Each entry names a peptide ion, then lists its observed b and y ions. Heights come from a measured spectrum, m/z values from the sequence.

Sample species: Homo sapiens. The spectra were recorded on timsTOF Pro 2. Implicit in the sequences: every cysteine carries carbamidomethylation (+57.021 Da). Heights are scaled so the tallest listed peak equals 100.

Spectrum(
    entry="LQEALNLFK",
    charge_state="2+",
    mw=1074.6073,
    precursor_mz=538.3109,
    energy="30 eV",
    peakList={242.150: (11, "b2"), 294.181: (6, "y2"), 371.193: (10, "b3"), 407.265: (8, "y3"), 442.230: (11, "b4"), 521.308: (26, "y4"), 555.314: (11, "b5"), 634.392: (16, "y5"), 669.357: (8, "b6"), 705.429: (52, "y6"), 782.441: (4, "b7"), 834.472: (100, "y7"), 929.509: (5, "b8"), 962.531: (15, "y8")}
)

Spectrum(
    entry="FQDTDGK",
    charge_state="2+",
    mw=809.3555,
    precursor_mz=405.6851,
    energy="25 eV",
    peakList={319.161: (23, "y3"), 420.209: (37, "y4"), 492.209: (32, "b4"), 535.236: (100, "y5"), 663.294: (43, "y6")}
)

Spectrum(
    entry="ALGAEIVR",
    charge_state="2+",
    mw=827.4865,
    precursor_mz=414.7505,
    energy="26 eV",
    peakList={242.150: (6, "b3"), 387.271: (8, "y3"), 516.314: (10, "y4"), 555.314: (5, "b6"), 587.351: (17, "y5"), 644.373: (100, "y6"), 757.457: (12, "y7")}
)

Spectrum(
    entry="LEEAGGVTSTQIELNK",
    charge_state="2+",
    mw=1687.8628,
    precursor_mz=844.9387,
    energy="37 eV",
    peakList={243.134: (40, "b2"), 261.156: (39, "y2"), 372.177: (42, "b3"), 374.240: (24, "y3"), 443.214: (80, "b4"), 500.235: (26, "b5"), 503.282: (89, "y4"), 557.257: (52, "b6"), 616.366: (10, "y5"), 656.325: (100, "b7"), 744.425: (29, "y6"), 757.373: (25, "b8"), 844.405: (20, "b9"), 845.473: (55, "y7"), 932.505: (55, "y8"), 945.452: (18, "b10"), 1033.552: (89, "y9"), 1073.511: (21, "b11"), 1132.621: (24, "y10"), 1186.595: (22, "b12"), 1189.642: (36, "y11"), 1246.664: (36, "y12"), 1315.638: (30, "b13"), 1317.701: (18, "y13"), 1428.722: (9, "b14"), 1446.743: (9, "y14"), 1542.765: (4, "b15"), 1575.786: (15, "y15")}
)

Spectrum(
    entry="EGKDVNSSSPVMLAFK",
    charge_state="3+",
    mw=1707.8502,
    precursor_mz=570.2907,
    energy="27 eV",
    peakList={294.181: (20, "y2"), 365.218: (12, "y3"), 403.236: (27, "y7++"), 409.188: (25, "b8++"), 478.302: (15, "y4"), 529.262: (26, "b5"), 609.343: (15, "y5"), 643.305: (24, "b6"), 708.411: (8, "y6"), 730.337: (33, "b7"), 790.411: (22, "y15++"), 805.464: (100, "y7"), 817.369: (35, "b8"), 892.496: (29, "y8"), 904.401: (29, "b9"), 979.528: (20, "y9"), 1066.560: (17, "y10")}
)

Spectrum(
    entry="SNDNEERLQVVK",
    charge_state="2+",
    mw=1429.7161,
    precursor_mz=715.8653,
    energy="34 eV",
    peakList={317.109: (95, "b3"), 345.250: (95, "y3"), 560.195: (100, "b5"), 689.237: (84, "b6"), 742.493: (84, "y6"), 845.338: (54, "b7"), 871.536: (70, "y7"), 958.422: (29, "b8"), 1000.579: (61, "y8"), 1086.481: (76, "b9"), 1114.621: (51, "y9"), 1185.549: (25, "b10"), 1284.618: (79, "b11")}
)

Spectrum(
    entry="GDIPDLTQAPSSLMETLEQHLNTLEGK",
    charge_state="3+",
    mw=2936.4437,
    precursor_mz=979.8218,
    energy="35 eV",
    peakList={383.193: (36, "b4"), 547.309: (68, "y5"), 611.304: (47, "b6"), 712.351: (59, "b7"), 840.410: (49, "b8"), 911.447: (41, "b9"), 921.967: (59, "y16++"), 1014.009: (48, "y18++"), 1039.553: (65, "y9"), 1049.528: (23, "y19++"), 1113.557: (53, "y20++"), 1164.081: (100, "y21++"), 1326.663: (11, "y24++")}
)